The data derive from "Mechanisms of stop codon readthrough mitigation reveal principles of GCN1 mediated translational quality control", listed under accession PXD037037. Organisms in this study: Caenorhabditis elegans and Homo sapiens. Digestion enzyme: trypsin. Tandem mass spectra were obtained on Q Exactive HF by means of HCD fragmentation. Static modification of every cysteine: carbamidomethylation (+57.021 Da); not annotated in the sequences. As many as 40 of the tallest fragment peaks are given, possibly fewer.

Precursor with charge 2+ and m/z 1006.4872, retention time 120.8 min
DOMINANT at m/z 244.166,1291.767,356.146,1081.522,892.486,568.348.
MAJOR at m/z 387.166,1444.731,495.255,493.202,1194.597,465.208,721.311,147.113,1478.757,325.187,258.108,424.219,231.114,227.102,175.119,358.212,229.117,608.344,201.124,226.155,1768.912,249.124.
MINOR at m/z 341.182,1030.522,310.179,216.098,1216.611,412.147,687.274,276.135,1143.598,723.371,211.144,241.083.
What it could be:
1. EFQEGGGLITEQDLANYK: 98%
PTMs: none | Precursor mass error: +3.2 ppm | Intensity explained: 28% | Bonds covered: 9 of 17 | Protein match: Gamma-glutamyltranspeptidase 1 (CELE_T03D8.6, B5BM47) | Residues: 308-325 | Taxon: Caenorhabditis elegans | Neutral mass: 2010.960 Da | Order not shown by the fragments: E1-E4, G5-L8, T10-Q12
Assignments:
ion	m/z
y1	147.113
a2	249.124
y2	310.179
b3-H2O	387.166
y3	424.219
y4	495.255
y5	608.344
b7-H2O	687.274
y6	723.371
y9	1081.522
y10	1194.597
y14	1478.757